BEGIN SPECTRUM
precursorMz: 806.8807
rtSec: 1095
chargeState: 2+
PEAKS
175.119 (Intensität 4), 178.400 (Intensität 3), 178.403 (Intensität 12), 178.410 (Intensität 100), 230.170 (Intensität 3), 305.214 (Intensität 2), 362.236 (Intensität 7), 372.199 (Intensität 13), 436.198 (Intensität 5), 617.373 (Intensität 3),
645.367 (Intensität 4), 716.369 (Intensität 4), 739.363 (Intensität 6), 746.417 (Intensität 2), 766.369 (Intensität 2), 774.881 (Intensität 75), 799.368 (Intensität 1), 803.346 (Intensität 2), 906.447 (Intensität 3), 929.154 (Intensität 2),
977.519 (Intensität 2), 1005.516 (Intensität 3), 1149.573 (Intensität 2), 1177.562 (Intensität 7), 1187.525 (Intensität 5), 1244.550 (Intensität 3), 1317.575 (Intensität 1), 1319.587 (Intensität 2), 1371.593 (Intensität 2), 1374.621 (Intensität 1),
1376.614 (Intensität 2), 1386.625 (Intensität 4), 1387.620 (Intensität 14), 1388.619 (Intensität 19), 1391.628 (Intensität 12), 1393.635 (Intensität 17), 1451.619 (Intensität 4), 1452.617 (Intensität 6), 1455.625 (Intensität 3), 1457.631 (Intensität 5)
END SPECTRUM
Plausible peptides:
#1 (+304.21)-GPWTC(+57.02)VGDM(+15.99)NR (90%)
Modifications: a TMTpro tag on the N-terminus, carbamidomethylation on C5 and oxidation on M9; Intensity explained: 38%; Organism: Homo sapiens; Neutral mass: 1611.747 Da
Identified fragments: 175.119 [y1], 436.198 [y3], 362.236 [b1], 645.367 [b3], 746.417 [b4], 906.447 [b5], 1005.516 [b6], 1177.562 [b8], 372.199 [y3-CH4SO], 803.346 [y7-CH4SO], 1187.525 [y10-CH4SO], 617.373 [a3], 977.519 [a6], 1149.573 [a8], 774.881 [parent-CH4SO²⁺], 305.214 [cleaved tag]

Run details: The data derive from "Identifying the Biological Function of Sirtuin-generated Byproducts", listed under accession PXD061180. Material from Homo sapiens was analysed. Recorded for this sample: strain: HCT116; material: cell lysate; extract: soluble fraction after 48-58 °C heat gradient; multiplexed treatments: water control, O-acetyl-ADP-ribose, ADP-ribose, nicotinamide, NAD, AMP (1 mM each). Peptides were generated by digestion with trypsin. For these measurements the instrument was Orbitrap Fusion Lumos and fragmentation was done by HCD.